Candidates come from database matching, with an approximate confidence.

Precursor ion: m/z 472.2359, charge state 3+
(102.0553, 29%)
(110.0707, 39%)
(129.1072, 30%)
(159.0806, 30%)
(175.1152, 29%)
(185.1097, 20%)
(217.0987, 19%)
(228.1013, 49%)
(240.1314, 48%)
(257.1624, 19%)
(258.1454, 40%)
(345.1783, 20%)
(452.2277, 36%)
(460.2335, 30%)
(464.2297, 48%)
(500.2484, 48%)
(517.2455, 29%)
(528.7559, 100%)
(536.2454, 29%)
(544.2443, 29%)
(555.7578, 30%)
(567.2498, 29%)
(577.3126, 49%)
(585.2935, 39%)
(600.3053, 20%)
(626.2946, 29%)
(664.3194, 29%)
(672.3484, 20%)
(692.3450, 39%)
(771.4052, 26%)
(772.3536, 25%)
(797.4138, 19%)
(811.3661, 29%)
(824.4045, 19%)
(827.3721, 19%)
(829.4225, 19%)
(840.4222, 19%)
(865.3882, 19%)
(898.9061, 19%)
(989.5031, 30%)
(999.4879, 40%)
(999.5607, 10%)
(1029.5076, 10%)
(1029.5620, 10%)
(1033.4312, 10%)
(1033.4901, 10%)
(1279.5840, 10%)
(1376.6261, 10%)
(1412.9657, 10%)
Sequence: SSAIGGGGGGHISAMR (0.90)
Theoretical neutral mass: 1413.6783 Da
Share of listed intensity explained: 36%
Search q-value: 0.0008
Protein: Keratin 15 (LOC109051528, A0A8C2KGD9)
Observed mass: 1413.686 Da
Residues whose order the peaks leave open: S2-A3, G10-H11, S13-R16
Fragment annotation:
110.0707: Imm-H
228.1013: b3-H2O
464.2297: y4
500.2484: y11(2+)
528.7559: y12(2+)
577.3126: y5
585.2935: y13(2+)
626.2946: b9-H2O
664.3194: y15(2+)
771.4052: y7
999.4879: y11

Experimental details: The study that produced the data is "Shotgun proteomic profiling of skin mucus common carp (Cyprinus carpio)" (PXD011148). In terms of species, the sample is from Cyprinus carpio. The sample: material: skin mucus; treatment: Ichthyophthirius multifiliis exposure by cohabitation; time: 1 day post-exposure; group: exposed 1 day. The digesting enzyme was trypsin. Mass spectrometer used: TripleTOF 5600.